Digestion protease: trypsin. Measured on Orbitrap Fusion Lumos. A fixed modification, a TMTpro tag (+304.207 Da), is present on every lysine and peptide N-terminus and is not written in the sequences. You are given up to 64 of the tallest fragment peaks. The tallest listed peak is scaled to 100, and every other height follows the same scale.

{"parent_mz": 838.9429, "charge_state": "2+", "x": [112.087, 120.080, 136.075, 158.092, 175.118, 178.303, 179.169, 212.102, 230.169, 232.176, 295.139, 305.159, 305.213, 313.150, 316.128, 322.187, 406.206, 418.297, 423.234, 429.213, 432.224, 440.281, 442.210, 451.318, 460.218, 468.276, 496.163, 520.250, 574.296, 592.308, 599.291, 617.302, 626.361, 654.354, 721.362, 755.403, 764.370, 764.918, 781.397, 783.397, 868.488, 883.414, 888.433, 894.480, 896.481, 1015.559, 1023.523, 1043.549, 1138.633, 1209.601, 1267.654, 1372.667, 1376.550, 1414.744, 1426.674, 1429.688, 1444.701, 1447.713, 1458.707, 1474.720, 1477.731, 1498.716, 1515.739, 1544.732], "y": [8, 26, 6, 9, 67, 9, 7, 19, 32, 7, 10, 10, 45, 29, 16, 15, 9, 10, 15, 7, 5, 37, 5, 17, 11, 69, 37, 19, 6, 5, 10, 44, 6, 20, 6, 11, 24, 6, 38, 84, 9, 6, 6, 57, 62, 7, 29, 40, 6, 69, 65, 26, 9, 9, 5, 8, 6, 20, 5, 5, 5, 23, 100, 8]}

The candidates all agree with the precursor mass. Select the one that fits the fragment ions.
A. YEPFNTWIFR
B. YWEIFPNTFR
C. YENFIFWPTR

Pick B, YWEIFPNTFR. b and y ions matched in the spectrum: 4 for A, 12 for B and 3 for C.

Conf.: 99%
Marked peaks: 112.087 [immonium R-NH3], 120.080 [immonium F], 136.075 [immonium Y], 158.092 [y1-NH3], 175.118 [y1], 212.102 [internal-PN], 295.139 [internal-PNT-H2O], 305.159 [y2-NH3], 305.213 [cleaved tag], 313.150 [internal-PNT], 316.128 [internal-WE], 322.187 [y2], 406.206 [y3-NH3], 423.234 [y3], 429.213 [internal-WEI], 440.281 [a1], 460.218 [internal-FPNT], 468.276 [b1], 520.250 [y4-NH3], 617.302 [y5-NH3], 626.361 [a2], 654.354 [b2], 755.403 [a3], 764.370 [y6-NH3], 781.397 [y6], 783.397 [b3], 868.488 [a4], 894.480 [y7], 896.481 [b4], 1015.559 [a5], 1023.523 [y8], 1043.549 [b5], 1209.601 [y9]